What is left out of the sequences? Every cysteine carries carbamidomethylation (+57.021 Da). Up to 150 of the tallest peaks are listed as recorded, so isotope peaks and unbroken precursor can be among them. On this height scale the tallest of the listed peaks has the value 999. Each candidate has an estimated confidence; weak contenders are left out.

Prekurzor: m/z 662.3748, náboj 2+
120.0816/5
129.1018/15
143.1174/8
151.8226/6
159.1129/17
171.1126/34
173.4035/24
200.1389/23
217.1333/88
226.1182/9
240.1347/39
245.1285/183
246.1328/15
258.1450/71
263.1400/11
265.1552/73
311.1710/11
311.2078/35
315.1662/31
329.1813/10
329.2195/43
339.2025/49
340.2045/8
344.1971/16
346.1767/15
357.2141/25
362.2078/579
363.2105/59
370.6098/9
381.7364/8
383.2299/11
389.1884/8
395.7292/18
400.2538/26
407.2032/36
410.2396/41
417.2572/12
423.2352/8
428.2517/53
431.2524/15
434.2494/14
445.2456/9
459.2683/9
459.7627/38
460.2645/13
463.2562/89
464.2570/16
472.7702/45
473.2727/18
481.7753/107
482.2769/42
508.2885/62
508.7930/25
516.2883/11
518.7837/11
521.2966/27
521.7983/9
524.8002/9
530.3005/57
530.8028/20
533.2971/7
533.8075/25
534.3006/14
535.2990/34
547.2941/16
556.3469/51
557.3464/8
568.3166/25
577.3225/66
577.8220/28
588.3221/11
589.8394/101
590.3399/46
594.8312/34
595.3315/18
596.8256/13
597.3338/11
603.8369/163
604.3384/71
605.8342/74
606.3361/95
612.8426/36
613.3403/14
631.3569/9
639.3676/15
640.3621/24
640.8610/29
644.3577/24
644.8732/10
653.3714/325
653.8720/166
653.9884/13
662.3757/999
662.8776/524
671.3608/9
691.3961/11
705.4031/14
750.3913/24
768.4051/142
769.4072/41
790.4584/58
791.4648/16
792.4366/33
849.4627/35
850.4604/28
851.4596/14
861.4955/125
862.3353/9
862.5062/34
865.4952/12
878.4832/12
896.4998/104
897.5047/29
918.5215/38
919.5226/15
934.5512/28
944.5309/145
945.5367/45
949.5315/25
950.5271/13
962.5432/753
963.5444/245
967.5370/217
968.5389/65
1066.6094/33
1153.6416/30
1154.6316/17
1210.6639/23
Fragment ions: 265.1552: y_2 | 362.2078: y_3 | 463.2562: y_4 | 768.4051: y_7 | 896.4998: y_8 | 967.5370: y_9 | 1066.6094: y_10 | 533.8075: y_10^2 | 1153.6416: y_11 | 577.3225: y_11^2 | 1210.6639: y_12 | 605.8342: y_12^2 | 171.1126: b_2 | 258.1450: b_3 | 357.2141: b_4 | 428.2517: b_5 | 556.3469: b_6 | 790.4584: b_8 | 395.7292: b_8^2 | 861.4955: b_9 | 431.2524: b_9^2 | 962.5432: b_10 | 481.7753: b_10^2 | 530.3005: b_11^2 | 603.8369: b_12^2 | 344.1971: y_3-18 | 445.2456: y_4-18 | 750.3913: y_7-18 | 878.4832: y_8-18 | 949.5315: y_9-18 | 524.8002: y_10-18^2 | 568.3166: y_11-18^2 | 596.8256: y_12-18^2 | 240.1347: b_3-18 | 339.2025: b_4-18 | 410.2396: b_5-18 | 944.5309: b_10-18 | 472.7702: b_10-18^2 | 521.2966: b_11-18^2 | 594.8312: b_12-18^2 | 143.1174: a_2 | 329.2195: a_4 | 400.2538: a_5 | 934.5512: a_10 | 653.3714: parent-18^2 | 662.3757: parent^2 | 200.1389: internal AK | 217.1333: internal PF-28 | 245.1285: internal PF | 315.1662: internal GSVA | 346.1767: internal TPF | 407.2032: internal PHAT | 434.2494: internal AKPH | 120.0816: Imm-F | 246.1328: internal PF isotope | 340.2045: b_4-18 isotope | 363.2105: y_3 isotope | 464.2570: y_4 isotope | 473.2727: b_10-18^2 isotope | 482.2769: b_10^2 isotope | 521.7983: b_11-18^2 isotope | 530.8028: b_11^2 isotope | 557.3464: b_6 isotope | 577.8220: y_11^2 isotope | 595.3315: b_12-18^2 isotope | 604.3384: b_12^2 isotope | 606.3361: y_12^2 isotope | 653.8720: parent-18^2 isotope | 662.8776: parent^2 isotope | 769.4072: y_7 isotope | 791.4648: b_8 isotope | 862.5062: b_9 isotope | 897.5047: y_8 isotope | 945.5367: b_10-18 isotope | 950.5271: y_9-18 isotope | 963.5444: b_10 isotope | 968.5389: y_9 isotope
Peptide call: LGSVAKPHATPFV
Assignment confidence: confident
Modified residues: none | Calculated mass: 1322.7347 Da | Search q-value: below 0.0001 | Protein: Glycine--tRNA ligase (glyQS, A0A0D8FUN0) | Protein positions: 432-444 | Observed mass: 1322.735 Da | Order not shown by the fragments: P7-H8

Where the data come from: Sample source (organism): Ferrimicrobium acidiphilum DSM 19497. Cells lysed in 1% SDS with sonication, reduced with TCEP, alkylated with iodoacetamide, chloroform-methanol precipitated, trypsin digested, SepPak cleaned, basic reverse phase fractionated into 12 fractions; nano C18 LC on Orbitrap Fusion, DDA HCD. Sample details: strain: DSM 19497; material: cells. The proteins underwent trypsin digestion. The instrument in this experiment was Orbitrap Fusion; ions were fragmented by HCD.